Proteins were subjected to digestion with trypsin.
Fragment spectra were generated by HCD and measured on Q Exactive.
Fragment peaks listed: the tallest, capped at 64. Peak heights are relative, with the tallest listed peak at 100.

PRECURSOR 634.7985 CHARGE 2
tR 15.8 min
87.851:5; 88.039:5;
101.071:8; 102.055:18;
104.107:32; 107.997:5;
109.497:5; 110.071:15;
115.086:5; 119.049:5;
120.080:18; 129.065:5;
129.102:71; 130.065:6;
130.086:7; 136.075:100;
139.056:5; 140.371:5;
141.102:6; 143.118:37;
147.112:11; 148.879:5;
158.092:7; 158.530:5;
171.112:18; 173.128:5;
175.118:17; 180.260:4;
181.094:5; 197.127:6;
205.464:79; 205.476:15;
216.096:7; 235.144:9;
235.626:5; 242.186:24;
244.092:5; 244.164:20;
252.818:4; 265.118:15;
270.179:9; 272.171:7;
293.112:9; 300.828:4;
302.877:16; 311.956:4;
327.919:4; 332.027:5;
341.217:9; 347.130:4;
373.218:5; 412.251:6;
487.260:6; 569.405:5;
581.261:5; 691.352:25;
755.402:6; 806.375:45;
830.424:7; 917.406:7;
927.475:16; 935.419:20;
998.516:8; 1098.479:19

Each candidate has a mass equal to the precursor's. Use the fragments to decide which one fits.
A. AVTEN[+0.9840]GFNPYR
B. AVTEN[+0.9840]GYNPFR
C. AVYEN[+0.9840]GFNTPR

C fits best. Match counts for b and y ions: 3 for A, 3 for B and 9 for C.

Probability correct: 0.99
Ions assigned: 136.075 = imm(Y); 806.375 = y7; 143.118 = a2; 691.352 = y6; 935.419 = y8; 1098.479 = y9; 102.055 = imm(E); 171.112 = b2; 120.080 = imm(F); 175.118 = y1; 272.171 = y2; 917.406 = y8-H2O; 158.092 = y1-NH3; 487.260 = y4; 373.218 = y3